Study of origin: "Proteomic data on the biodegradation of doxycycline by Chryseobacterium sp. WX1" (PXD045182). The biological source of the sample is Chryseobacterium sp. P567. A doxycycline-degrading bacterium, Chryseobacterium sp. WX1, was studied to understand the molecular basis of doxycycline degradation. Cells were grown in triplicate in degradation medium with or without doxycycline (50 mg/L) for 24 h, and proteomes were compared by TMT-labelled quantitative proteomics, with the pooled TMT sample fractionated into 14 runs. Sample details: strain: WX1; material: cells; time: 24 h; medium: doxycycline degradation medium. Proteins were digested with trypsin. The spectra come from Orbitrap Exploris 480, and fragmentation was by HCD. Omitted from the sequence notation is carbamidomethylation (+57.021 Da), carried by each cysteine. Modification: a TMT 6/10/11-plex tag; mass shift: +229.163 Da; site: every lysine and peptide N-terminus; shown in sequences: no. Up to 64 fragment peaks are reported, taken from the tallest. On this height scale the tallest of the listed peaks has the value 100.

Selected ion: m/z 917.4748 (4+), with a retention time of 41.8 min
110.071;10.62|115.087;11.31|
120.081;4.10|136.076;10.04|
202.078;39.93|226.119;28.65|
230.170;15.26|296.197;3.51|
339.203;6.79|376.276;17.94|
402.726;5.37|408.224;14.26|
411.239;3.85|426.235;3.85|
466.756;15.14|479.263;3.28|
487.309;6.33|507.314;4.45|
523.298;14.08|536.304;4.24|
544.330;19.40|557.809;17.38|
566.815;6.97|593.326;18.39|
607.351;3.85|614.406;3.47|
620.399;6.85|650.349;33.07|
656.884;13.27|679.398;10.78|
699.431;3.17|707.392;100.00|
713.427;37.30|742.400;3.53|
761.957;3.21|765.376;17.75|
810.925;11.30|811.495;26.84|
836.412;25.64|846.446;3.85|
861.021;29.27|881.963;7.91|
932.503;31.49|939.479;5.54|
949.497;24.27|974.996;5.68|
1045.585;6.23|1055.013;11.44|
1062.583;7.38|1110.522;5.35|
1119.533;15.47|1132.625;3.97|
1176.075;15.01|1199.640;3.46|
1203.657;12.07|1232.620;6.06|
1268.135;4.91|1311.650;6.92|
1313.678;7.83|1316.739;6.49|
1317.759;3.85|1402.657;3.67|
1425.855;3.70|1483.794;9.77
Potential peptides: {"TGVGYPQLSAIIECADAAHGLGGHIIADGGCK": 0.99}
Modifications: only the fixed ones | Monoisotopic mass: 3665.8700 Da | Precursor mass error: +0.0 ppm | Cleavages seen: 26 of 31 | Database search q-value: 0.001 | Neutral mass: 3665.870 Da
Fragment ions: immonium H at 110.07, immonium Y at 136.08, int(PQ) at 226.12, cleaved tag at 230.17, int(PQL) at 339.20, y1 at 376.28, int(PQLS) at 426.24, b3 at 487.31, y2 at 536.30, b4 at 544.33, y3 at 593.33, y4 at 650.35, a5 at 679.40, b5 at 707.39, y13²⁺ at 742.40, y5 at 765.38, y14²⁺ at 810.93, y6 at 836.41, y15²⁺ at 846.45, y16²⁺ at 881.96, b7 at 932.50, y17²⁺ at 939.48, y7 at 949.50, y18²⁺ at 975.00, b8 at 1045.59, y19²⁺ at 1055.01, y8 at 1062.58, y20-H2O²⁺ at 1110.52, y20²⁺ at 1119.53, b9 at 1132.63, y21²⁺ at 1176.08, y9 at 1199.64, b10 at 1203.66, y22²⁺ at 1232.62, y23²⁺ at 1268.14, y24²⁺ at 1311.65, y11 at 1313.68, b11 at 1316.74, y13 at 1483.79